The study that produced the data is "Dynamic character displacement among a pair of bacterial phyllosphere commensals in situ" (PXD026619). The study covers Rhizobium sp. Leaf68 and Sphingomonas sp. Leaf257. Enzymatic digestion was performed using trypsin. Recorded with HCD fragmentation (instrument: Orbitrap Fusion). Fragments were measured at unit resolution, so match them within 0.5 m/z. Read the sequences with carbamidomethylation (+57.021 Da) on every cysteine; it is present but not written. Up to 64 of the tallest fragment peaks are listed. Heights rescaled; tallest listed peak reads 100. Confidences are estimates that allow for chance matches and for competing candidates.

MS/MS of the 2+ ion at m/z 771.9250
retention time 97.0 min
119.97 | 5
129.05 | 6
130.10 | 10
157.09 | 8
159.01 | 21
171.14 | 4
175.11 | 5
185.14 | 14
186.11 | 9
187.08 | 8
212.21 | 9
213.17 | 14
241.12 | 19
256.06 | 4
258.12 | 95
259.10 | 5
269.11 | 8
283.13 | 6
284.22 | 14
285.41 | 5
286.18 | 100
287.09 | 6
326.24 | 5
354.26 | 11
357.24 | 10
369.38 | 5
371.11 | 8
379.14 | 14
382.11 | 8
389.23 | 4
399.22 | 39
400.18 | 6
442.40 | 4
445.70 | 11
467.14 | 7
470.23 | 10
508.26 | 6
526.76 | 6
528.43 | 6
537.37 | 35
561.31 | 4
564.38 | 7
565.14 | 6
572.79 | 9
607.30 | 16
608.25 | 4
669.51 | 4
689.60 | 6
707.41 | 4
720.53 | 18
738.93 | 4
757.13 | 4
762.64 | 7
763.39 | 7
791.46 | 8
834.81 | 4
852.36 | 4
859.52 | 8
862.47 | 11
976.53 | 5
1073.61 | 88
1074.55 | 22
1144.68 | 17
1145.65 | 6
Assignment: WVIAPNAAIVEGFR
Match probability: 0.99
Matched intensity: 65% | Bonds covered: 11 of 13 | Residues whose order the peaks leave open: W1-V2, G12-F13
Labelled peaks:
immonium F	119.97
y1-18	157.09
y1	175.11
a2	258.12
b2-17	269.11
b2	286.18
a3	371.11
y3	379.14
b3	399.22
b3 iso1	400.18
a4	442.40
b4	470.23
y4	508.26
y10(2+)	537.37
y11(2+)	572.79
y5	607.30
y5 iso1	608.25
y6	720.53
y7	791.46
y8	862.47
y9	976.53
y10	1073.61
y10 iso1	1074.55
y11	1144.68
y11 iso1	1145.65